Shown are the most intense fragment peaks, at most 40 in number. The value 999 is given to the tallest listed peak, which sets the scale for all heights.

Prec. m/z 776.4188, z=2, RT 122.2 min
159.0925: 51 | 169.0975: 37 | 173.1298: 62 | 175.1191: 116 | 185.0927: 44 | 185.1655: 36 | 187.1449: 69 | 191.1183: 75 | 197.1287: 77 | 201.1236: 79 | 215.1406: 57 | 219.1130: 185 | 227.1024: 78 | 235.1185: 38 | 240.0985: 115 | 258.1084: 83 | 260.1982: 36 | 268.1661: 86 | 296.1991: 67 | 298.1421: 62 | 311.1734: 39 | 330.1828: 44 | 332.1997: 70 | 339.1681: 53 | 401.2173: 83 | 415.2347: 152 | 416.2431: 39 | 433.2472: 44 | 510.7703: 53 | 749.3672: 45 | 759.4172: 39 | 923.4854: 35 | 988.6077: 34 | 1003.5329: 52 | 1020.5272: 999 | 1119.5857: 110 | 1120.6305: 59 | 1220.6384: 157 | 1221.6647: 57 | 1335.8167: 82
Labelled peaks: 175.1191 (y1 +R); 923.4854 (y7); 1020.5272 (y8 +P); 510.7703 (y8++); 1119.5857 (y9 +V); 1220.6384 (y10 +T); 219.1130 (b2 +FA); 332.1997 (b3 +L); 433.2472 (b4 +T); 415.2347 (b4-H2O); 191.1183 (a2); 173.1298 (int. TV-CO); 185.0927 (int. PS); 187.1449 (int. LT-CO); 197.1287 (int. VP); 201.1236 (int. TV); 215.1406 (int. LT); 159.0925 (Imm-W)
Proposed peptide: FALTVPSQSFLWR
Confidence in the match: firm, 99%
Modified residues: none
Calculated monoisotopic mass: 1550.8245 Da
Mass error: -1.0 ppm
Explained intensity: 66%
Protein match: Macrophage galactose N-acetyl-galactosamine specific lectin 2 (Mgl2, A9XX86)
Residues: 34-46

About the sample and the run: Material from Mus musculus was analysed. The protease here was trypsin. Instrument: Orbitrap Exploris 480; fragmentation: HCD.